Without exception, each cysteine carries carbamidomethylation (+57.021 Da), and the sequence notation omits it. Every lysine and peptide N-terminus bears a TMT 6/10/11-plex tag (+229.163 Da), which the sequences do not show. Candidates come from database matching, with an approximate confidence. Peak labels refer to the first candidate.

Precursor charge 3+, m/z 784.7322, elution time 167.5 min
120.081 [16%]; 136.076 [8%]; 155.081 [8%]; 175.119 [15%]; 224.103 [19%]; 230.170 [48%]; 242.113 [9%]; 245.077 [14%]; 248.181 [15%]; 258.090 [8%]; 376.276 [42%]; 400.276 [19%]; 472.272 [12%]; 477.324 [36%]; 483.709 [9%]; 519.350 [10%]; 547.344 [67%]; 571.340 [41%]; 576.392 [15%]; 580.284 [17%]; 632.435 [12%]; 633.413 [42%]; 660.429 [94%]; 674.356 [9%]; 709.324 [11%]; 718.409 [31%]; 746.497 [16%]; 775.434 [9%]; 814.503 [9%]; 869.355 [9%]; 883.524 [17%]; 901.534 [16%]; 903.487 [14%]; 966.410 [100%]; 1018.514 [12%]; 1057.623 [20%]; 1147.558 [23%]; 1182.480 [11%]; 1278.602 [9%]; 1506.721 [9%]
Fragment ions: imm F = 120.081 | internal PG = 155.081 | y1 = 175.119 | internal PGS-H2O = 224.103 | whole tag = 230.170 | internal PGS = 242.113 | internal PC = 258.090 | b2 = 400.276 | y8^2+ = 483.709 | a3 = 519.350 | b3 = 547.344 | y5 = 580.284 | a4 = 632.435 | b4 = 660.429 | y6 = 709.324 | b6 = 814.503 | y7 = 869.355 | b7-H2O = 883.524 | b7 = 901.534 | y8 = 966.410 | b9 = 1057.623 | y10 = 1182.480
Interpretation: GLFLPGSVGITDPCESGNFR
Estimated confidence: 0.99
Modified residues: only the fixed ones; Chemical formula: C101[13C]4H163N26[15N]O32S; Theoretical neutral mass: 2351.1783 Da; Bonds covered: 12 of 19; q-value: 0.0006; Protein match: Interleukin enhancer-binding factor 2 (ILF2, Q12905); Taxon: Homo sapiens; Neutral mass: 2351.175 Da; Cleavage: one end was not made by the enzyme; Order not shown by the fragments: G1-L2, P5-G6, V8-G9, T11-D12, S16-F19

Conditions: Sample: Homo sapiens. Recorded for this sample: material: lung tissue; clinical group: never-smoker lung adenocarcinoma without EGFR or ALK alteration; extract: tryptic peptides, high-pH reversed-phase fraction, global proteome; fraction: 16. Enzymatic digestion was performed using trypsin. Peptides were fragmented with HCD and the spectra were recorded on Q Exactive.